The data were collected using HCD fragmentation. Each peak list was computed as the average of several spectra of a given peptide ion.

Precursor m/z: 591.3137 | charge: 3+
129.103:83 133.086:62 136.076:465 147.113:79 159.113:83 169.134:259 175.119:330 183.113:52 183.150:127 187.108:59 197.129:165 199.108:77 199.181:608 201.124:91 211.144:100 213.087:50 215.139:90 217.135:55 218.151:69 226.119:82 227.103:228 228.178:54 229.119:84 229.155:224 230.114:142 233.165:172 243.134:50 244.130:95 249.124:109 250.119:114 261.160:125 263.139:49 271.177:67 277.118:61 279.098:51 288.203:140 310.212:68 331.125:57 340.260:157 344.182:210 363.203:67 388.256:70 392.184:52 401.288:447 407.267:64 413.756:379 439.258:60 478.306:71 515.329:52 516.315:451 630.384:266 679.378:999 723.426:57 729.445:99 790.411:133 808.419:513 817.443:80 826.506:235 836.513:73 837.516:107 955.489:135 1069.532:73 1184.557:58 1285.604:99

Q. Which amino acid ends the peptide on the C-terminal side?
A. R, arginine.

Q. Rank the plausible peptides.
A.
#1 IILFTDNFEYDLIR - 0.99

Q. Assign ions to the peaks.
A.
136.076 → imm. Y
175.119 → y_1
199.181 → a_2
201.124 → int DL-CO
229.119 → int DL
233.165 → int LF-CO
249.124 → int FT
261.160 → int LF
271.177 → y_2-NH3
277.118 → int FE
279.098 → int YD
288.203 → y_2
331.125 → int TDN
340.260 → b_3
392.184 → int YDL
401.288 → y_3
516.315 → y_4
679.378 → y_5
790.411 → y_6-H2O
808.419 → y_6
817.443 → b_7
955.489 → y_7
1069.532 → y_8
1184.557 → y_9
1285.604 → y_10